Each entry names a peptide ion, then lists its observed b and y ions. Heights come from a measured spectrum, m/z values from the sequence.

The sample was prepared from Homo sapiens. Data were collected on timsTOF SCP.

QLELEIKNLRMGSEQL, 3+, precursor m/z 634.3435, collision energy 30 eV
242.150;44 <b2>
260.160;45 <y2>
371.193;37 <b3>
467.245;79 <y8²⁺>
484.277;36 <b4>
533.257;30 <y5>
613.319;49 <b5>
644.856;44 <y11²⁺>
709.377;33 <y12²⁺>
726.403;14 <b6>
756.914;14 <b13²⁺>
765.919;30 <y13²⁺>
820.398;18 <y7>
821.435;28 <b14²⁺>
830.440;16 <y14²⁺>
885.464;14 <b15²⁺>
886.982;100 <y15²⁺>
1047.525;7 <y9>

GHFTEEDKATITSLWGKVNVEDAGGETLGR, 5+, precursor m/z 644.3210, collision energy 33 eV
232.140;32 <y2>
342.156;32 <b3>
345.182;31 <y7²⁺>
345.224;44 <y3>
443.204;42 <b4>
446.272;77 <y4>
472.709;48 <b8²⁺>
508.228;61 <b9²⁺>
552.270;51 <y11²⁺>
558.751;38 <b10²⁺>
572.246;35 <b5>
575.315;63 <y5>
609.292;23 <y12²⁺>
615.293;24 <b11²⁺>
632.336;35 <y6>
665.817;38 <b12²⁺>
689.358;100 <y7>
701.289;49 <b6>
709.333;33 <b13²⁺>
722.873;35 <y14²⁺>
751.384;31 <y15²⁺>
760.395;36 <y8>
765.875;41 <b14²⁺>
816.316;32 <b7>
844.424;37 <y16²⁺>
875.422;35 <y9>
944.411;29 <b8>
944.482;5 <y18²⁺>
995.005;11 <y19²⁺>
1004.464;20 <y10>
1058.029;24 <b19²⁺>
1217.576;27 <y12>

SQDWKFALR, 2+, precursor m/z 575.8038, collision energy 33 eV
331.125;54 <b3>
359.240;81 <y3>
506.309;100 <y4>
634.404;53 <y5>
820.483;33 <y6>

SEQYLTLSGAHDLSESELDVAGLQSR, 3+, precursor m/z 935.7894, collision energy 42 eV
345.140;10 <b3>
560.315;100 <y5>
621.288;32 <b5>
631.352;79 <y6>
730.421;41 <y7>
845.448;56 <y8>
958.532;62 <y9>
1093.040;46 <y21²⁺>